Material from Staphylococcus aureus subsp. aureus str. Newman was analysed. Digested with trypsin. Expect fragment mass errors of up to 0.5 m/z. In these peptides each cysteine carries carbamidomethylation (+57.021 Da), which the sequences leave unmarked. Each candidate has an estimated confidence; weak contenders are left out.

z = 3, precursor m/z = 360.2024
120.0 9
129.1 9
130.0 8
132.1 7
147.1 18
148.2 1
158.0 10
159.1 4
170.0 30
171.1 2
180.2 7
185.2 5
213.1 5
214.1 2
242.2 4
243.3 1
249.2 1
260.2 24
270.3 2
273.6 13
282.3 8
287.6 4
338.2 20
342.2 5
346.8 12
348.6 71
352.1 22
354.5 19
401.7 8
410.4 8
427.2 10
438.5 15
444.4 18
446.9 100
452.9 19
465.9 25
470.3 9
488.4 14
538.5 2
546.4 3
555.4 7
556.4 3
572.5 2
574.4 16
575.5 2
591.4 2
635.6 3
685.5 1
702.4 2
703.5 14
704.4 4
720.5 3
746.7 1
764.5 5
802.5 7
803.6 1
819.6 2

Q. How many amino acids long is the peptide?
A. It contains 8 residues.

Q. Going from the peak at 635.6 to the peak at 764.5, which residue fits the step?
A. The step is 128.9; glutamate (E) has residue mass 129.0 and matches it.

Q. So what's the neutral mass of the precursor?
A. 1077.585 Da, from (m/z − 1.00728) × 3.

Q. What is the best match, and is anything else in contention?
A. WKEFEVIK, secure, 99%

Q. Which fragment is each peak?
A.
m/z 120.0: immonium F
m/z 129.1: y1-H2O
m/z 147.1: y1
m/z 158.0: b2++
m/z 180.2: y3++
m/z 242.2: y2-H2O
m/z 260.2: y2
m/z 342.2: y3-NH3
m/z 354.5: p-H2O+++
m/z 410.4: b6++
m/z 427.2: b3-NH3
m/z 444.4: b3
m/z 446.9: y7++
m/z 488.4: y4
m/z 635.6: y5
m/z 720.5: b5
m/z 764.5: y6

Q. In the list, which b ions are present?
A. b2, b3, b5 and b6.

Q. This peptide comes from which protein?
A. DUF2188 domain-containing protein (NWMN_2406, A0A0H3KIU5), residues 36 to 43.